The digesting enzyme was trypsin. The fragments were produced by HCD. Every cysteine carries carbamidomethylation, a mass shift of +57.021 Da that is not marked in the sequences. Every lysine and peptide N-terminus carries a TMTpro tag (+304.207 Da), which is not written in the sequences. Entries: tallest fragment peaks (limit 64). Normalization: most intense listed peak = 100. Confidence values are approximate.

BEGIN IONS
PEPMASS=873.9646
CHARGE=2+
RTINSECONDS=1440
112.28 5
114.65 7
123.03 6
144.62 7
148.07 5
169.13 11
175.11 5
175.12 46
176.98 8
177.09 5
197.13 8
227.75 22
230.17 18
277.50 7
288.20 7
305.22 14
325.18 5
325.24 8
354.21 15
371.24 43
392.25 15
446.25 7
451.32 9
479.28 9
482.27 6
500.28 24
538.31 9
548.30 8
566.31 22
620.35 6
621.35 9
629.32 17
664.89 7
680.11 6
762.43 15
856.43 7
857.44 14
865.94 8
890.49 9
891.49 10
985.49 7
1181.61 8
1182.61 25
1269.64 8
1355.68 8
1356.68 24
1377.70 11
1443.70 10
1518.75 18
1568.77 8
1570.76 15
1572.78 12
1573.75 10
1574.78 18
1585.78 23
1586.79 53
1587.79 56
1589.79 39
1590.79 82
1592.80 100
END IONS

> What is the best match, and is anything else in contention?
SSSPVQVEEEPVR 99%

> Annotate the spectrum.
y1 = 175.12, intact tag = 305.22, y3-NH3 = 354.21, y3 = 371.24, b1 = 392.25, b2 = 479.28, y4-H2O = 482.27, y4 = 500.28, a3 = 538.31, b3-H2O = 548.30, b3 = 566.31, y5 = 629.32, b5 = 762.43, y7 = 857.44, b6 = 890.49, b6 iso1 = 891.49, y8 = 985.49, y10 = 1181.61, y12 = 1355.68

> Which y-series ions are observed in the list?
y1, y3, y4, y5, y7, y8, y10 and y12.